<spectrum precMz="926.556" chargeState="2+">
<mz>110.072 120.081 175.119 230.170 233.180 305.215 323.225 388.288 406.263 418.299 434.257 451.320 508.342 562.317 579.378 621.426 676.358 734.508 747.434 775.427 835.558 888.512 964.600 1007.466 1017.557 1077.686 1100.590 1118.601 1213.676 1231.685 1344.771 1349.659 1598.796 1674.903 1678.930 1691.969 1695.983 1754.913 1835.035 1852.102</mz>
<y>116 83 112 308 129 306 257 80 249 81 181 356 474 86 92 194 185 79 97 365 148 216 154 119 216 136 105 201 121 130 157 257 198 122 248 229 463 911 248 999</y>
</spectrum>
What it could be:
#1 [+304.2071]-EQNVIETLIGK[+304.2071] (prob. 99%)
Mods: a TMTpro tag on the N-terminus and a TMTpro tag on K11 | Share of listed intensity explained: 56% | Backbone bonds with an ion: 10 of 10 | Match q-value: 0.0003 | Taxon: Python bivittatus | Precursor neutral mass: 1851.097 Da | Order not shown by the fragments: none
Ions assigned: y1 (451.320), y2 (508.342), y3 (621.426), y4 (734.508), y5 (835.558), y6 (964.600), y7 (1077.686), b1 (434.257), b2 (562.317), b3 (676.358), b4 (775.427), b5 (888.512), b6 (1017.557), b7 (1118.601), b8 (1231.685), b9 (1344.771), b7-H2O (1100.590), b8-H2O (1213.676), a1 (406.263), a4 (747.434), parent (1852.102), intact tag (305.215)

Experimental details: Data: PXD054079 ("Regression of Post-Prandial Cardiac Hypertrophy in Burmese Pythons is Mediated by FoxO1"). The material is from Python bivittatus. Recorded for this sample: material: heart ventricle tissue; mixed: pooled feeding timepoints (TMT multiplex). Enzyme used for proteolysis: trypsin. Mass spectrometer: Q Exactive HF-X. Charge deconvolution was applied to those fragments whose charge was readable.